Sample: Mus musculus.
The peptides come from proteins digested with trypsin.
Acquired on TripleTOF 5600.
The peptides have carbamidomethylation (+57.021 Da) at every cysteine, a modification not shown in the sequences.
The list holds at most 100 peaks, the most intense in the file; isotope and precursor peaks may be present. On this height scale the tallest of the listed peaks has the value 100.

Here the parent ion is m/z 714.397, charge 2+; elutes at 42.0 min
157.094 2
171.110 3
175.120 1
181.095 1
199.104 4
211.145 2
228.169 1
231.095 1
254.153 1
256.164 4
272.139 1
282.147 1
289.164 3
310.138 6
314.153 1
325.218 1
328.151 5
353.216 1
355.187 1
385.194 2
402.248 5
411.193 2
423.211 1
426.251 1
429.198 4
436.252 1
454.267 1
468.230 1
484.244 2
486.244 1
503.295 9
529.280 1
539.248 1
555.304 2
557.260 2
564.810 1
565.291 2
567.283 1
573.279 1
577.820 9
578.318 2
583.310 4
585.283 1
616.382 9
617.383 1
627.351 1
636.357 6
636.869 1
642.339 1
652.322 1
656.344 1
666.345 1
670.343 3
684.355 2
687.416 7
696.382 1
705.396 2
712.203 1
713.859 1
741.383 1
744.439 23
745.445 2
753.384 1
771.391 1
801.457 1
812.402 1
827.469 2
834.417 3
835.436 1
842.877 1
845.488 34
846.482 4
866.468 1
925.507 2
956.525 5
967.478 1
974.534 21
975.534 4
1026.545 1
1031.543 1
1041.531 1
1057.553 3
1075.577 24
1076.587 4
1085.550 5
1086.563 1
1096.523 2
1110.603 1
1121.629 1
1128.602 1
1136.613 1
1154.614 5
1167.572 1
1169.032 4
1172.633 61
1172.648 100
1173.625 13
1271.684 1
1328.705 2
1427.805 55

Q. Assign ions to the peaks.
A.
175.12 → y1
289.16 → y2
402.25 → y3
503.30 → y4
616.38 → y5
687.42 → y6
744.44 → y7
845.49 → y8
974.53 → y9
1075.58 → y10
1172.63 → y11
1271.68 → y12
636.36 → y12++
1328.71 → y13
157.09 → b2
256.16 → b3
353.22 → b4
454.27 → b5
583.31 → b6
684.36 → b7
741.38 → b8
812.40 → b9
925.51 → b10
1026.55 → b11
272.14 → y2-NH3
827.47 → y8-H2O
956.53 → y9-H2O
1057.55 → y10-H2O
529.28 → y10-H2O++
1154.61 → y11-H2O
577.82 → y11-H2O++
627.35 → y12-H2O++
656.34 → y13-NH3++
436.25 → b5-H2O
565.29 → b6-H2O
666.35 → b7-H2O
1121.63 → b12-H2O
228.17 → a3
705.40 → prec-H2O++
328.15 → PTE internal
429.20 → PTET internal
557.26 → PTETGA internal
578.32 → y11-H2O++ 13C
617.38 → y5 13C
745.45 → y7 13C
975.53 → y9 13C
1076.59 → y10 13C

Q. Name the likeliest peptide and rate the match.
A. VGVPTETGALTLNR [99%]